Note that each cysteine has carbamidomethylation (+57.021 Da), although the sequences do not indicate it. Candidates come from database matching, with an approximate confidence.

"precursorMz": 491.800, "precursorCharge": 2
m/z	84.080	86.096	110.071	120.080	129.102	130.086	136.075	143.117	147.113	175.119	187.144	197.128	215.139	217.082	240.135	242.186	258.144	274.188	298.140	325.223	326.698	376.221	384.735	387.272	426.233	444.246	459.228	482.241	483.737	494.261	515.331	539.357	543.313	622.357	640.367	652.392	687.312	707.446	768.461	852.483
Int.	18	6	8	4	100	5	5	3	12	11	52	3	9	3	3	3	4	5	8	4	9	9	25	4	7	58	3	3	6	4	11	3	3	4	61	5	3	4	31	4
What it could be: {"TIKPVPAEK": 0.99}
Modifications: none | Monoisotopic mass: 981.5859 Da | Matched intensity: 83% | Backbone bonds with an ion: 6 of 8 | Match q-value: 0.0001 | Precursor neutral mass: 981.585 Da
Fragment annotation: {"y1+": 147.113, "y4+": 444.246, "y5+": 543.313, "y6+": 640.367, "y7+": 768.461, "y7++": 384.735, "b2+": 215.139, "b5+": 539.357, "b7+": 707.446, "y1-H2O+": 129.102, "y1-NH3+": 130.086, "y2-H2O+": 258.144, "y4-H2O+": 426.233, "y6-H2O+": 622.357, "y7-NH3++": 376.221, "b2-H2O+": 197.128, "b3-H2O+": 325.223, "a2+": 187.144, "internal-IK": 242.186, "internal-PAE": 298.140, "internal-PVPAE": 494.261, "imm K-NH3": 84.080, "imm L/I": 86.096}

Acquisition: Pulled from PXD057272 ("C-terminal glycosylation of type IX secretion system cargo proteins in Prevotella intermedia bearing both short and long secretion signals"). Source species: Prevotella intermedia ATCC 25611 = DSM 20706. Sample details: strain: ATCC 25611; medium: brain-heart infusion and tryptic soy broth with hemin, vitamin K and cysteine; time: 24 h growth. Proteins were proteolysed with trypsin. Instrument = Orbitrap Fusion Lumos.